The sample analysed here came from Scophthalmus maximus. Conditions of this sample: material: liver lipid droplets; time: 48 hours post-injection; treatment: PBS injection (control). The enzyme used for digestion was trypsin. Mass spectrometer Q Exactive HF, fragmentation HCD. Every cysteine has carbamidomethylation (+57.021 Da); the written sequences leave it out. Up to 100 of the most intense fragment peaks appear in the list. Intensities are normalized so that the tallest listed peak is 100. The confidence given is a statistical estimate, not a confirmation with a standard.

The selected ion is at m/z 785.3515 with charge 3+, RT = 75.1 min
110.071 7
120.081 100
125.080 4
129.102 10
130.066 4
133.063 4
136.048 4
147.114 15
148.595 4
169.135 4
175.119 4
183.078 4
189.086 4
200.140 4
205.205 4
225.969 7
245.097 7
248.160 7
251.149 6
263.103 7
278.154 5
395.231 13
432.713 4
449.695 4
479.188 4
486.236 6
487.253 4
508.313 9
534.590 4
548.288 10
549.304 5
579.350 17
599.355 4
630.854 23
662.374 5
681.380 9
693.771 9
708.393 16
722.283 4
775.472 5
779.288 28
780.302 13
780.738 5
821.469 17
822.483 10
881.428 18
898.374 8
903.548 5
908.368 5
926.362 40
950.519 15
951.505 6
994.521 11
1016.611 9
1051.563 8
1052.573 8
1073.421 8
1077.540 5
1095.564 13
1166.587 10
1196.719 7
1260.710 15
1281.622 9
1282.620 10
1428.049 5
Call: IHDSN(-nh3)GDGFFDDTELEALFTK
Estimated confidence: likely
Precursor neutral mass: 2353.033 Da
Labelled peaks: imm H at 110.071 | imm F at 120.081 | y1-H2O at 129.102 | y1 at 147.114 | y2 at 248.160 | b2 at 251.149 | int. FD at 263.103 | y3 at 395.231 | y4 at 508.313 | y5 at 579.350 | b13-H2O^2+ at 693.771 | y6 at 708.393 | b7 at 722.283 | b8 at 779.288 | y7 at 821.469 | a9 at 898.374 | b9-H2O at 908.368 | b9 at 926.362 | y8 at 950.519 | y9 at 1051.563 | y9 isotope at 1052.573 | b10 at 1073.421 | y10 at 1166.587 | y11 at 1281.622 | y11 isotope at 1282.620